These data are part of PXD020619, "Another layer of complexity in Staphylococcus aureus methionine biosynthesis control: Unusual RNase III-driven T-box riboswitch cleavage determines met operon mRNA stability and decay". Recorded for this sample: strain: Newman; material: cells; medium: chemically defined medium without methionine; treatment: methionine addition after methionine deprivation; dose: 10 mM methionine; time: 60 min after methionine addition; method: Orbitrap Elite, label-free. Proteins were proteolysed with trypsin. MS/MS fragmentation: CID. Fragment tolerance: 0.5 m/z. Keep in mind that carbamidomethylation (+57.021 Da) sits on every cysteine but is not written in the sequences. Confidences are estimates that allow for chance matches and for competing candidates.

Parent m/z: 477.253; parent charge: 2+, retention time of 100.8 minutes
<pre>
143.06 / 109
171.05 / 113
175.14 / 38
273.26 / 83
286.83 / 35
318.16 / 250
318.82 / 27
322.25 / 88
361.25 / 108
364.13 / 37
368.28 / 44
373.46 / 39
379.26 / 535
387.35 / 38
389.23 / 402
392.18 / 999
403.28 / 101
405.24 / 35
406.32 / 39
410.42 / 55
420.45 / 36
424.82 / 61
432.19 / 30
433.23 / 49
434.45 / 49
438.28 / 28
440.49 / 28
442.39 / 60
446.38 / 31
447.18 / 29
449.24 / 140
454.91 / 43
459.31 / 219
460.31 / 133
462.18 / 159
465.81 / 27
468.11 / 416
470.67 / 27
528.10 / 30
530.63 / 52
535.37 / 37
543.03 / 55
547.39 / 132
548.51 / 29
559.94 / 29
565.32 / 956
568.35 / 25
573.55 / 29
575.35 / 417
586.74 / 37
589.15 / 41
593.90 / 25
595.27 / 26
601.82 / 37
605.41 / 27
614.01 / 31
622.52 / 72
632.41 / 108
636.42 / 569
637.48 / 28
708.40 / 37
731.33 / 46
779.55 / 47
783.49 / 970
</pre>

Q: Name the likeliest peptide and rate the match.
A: GIFAWGFR (near certain)

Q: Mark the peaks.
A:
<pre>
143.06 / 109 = a2
171.05 / 113 = b2
175.14 / 38 = y1
273.26 / 83 = none
286.83 / 35 = none
318.16 / 250 = b3
318.82 / 27 = none
322.25 / 88 = y2
361.25 / 108 = y3-H2O or a4
364.13 / 37 = none
368.28 / 44 = none
373.46 / 39 = none
379.26 / 535 = y3
387.35 / 38 = none
389.23 / 402 = b4
392.18 / 999 = y6^2
403.28 / 101 = none
405.24 / 35 = none
406.32 / 39 = none
410.42 / 55 = none
420.45 / 36 = none
424.82 / 61 = none
432.19 / 30 = none
433.23 / 49 = none
434.45 / 49 = none
438.28 / 28 = none
440.49 / 28 = none
442.39 / 60 = none
446.38 / 31 = none
447.18 / 29 = none
449.24 / 140 = y7^2
454.91 / 43 = none
459.31 / 219 = none
460.31 / 133 = none
462.18 / 159 = none
465.81 / 27 = none
468.11 / 416 = prec-H2O^2
470.67 / 27 = none
528.10 / 30 = none
530.63 / 52 = none
535.37 / 37 = none
543.03 / 55 = none
547.39 / 132 = a5 or y4-H2O
548.51 / 29 = none
559.94 / 29 = none
565.32 / 956 = y4
568.35 / 25 = none
573.55 / 29 = none
575.35 / 417 = b5
586.74 / 37 = none
589.15 / 41 = none
593.90 / 25 = none
595.27 / 26 = none
601.82 / 37 = none
605.41 / 27 = none
614.01 / 31 = none
622.52 / 72 = none
632.41 / 108 = b6
636.42 / 569 = y5
637.48 / 28 = y5+i
708.40 / 37 = none
731.33 / 46 = none
779.55 / 47 = b7
783.49 / 970 = y6
</pre>